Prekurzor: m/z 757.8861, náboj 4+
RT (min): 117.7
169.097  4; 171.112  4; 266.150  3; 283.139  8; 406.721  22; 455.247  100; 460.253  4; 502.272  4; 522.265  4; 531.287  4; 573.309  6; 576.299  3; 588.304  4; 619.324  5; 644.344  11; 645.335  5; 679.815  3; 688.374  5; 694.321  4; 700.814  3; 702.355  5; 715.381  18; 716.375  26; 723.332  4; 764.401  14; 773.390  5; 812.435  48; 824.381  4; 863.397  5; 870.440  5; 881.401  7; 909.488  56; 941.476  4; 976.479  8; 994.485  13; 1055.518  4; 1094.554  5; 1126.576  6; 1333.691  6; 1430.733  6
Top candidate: AVEYLM[+15.9949]TGIPANAGPPPPAAGGAPPAAAQAQR, 0.99
Monoisotopic mass: 3027.5236 Da
Precursor error: -2.8 ppm
Source protein: Ubiquitin receptor RAD23 (CHLRE_08g366400v5, A0A2K3DGX6)
Location: 187-218
Neutral mass: 3027.515 Da
Fragment ions: int PA at 169.10 | b2 at 171.11 | int PPA at 266.15 | int PAN at 283.14 | y8++ at 406.72 | y9++ at 455.25 | int PPPPA at 460.25 | y4 at 502.27 | int PPPPAA at 531.29 | y5 at 573.31 | b5 at 576.30 | y6 at 644.34 | y7 at 715.38 | b6 at 723.33 | y17++ at 764.40 | y8 at 812.44 | b7 at 824.38 | b8-H2O at 863.40 | b8 at 881.40 | y9 at 909.49 | b9-H2O at 976.48 | b9 at 994.49 | y12 at 1094.55 | y15 at 1333.69 | y16 at 1430.73

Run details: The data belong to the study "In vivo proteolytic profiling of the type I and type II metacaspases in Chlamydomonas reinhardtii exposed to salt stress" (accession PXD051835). The sample was obtained from Chlamydomonas reinhardtii. Cell lysis, protein N-termini and lysines butyrylated with light (wild type) or heavy 13C4 (mutant) NHS-butyrate, 1:1 mixing, ArgC-like trypsin digestion, SCX N-terminal peptide enrichment, methionine oxidation; nanoLC C18, Q Exactive HF DDA top-8. Digestion protease: trypsin. The mass spectrometer used for acquisition was Q Exactive HF.